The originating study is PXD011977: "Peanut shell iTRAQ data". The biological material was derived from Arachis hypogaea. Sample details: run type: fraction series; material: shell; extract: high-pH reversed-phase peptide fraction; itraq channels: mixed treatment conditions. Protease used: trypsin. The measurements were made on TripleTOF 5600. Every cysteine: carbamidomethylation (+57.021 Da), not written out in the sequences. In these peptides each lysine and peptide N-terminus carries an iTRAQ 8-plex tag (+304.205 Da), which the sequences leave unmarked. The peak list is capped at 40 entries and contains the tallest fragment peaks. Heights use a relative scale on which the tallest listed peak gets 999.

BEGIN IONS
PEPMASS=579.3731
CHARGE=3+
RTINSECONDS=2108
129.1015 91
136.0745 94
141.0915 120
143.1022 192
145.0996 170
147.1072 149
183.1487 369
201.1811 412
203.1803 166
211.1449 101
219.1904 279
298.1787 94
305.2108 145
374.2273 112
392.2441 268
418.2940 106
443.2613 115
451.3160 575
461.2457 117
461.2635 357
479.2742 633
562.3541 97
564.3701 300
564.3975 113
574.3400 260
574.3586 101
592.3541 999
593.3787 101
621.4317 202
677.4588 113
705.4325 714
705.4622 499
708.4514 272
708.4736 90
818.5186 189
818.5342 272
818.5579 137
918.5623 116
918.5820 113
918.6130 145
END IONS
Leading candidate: SSIILPLSGLK [0.99]
Modifications: only the fixed ones | Molecular formula: C66[13C]14H142N18[15N]2O21 | Calculated mass: 1735.1069 Da | Precursor mass error: -5.4 ppm | Matched intensity: 58% | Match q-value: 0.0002 | Protein match: Transcription factor Pur-alpha 1 (Ahy_A04g020325, A0A444ZHK3) | Observed mass: 1735.097 Da
Fragment matches: y1 451.32; y2 564.40; y3 621.43; y4 708.45; y6 918.58; b1 392.24; b2 479.27; b3 592.35; b4 705.43; b5 818.53; b2-H2O 461.26; b3-H2O 574.36; a3 564.37; int LP-CO 183.15; int LP 211.14; cleaved tag 305.21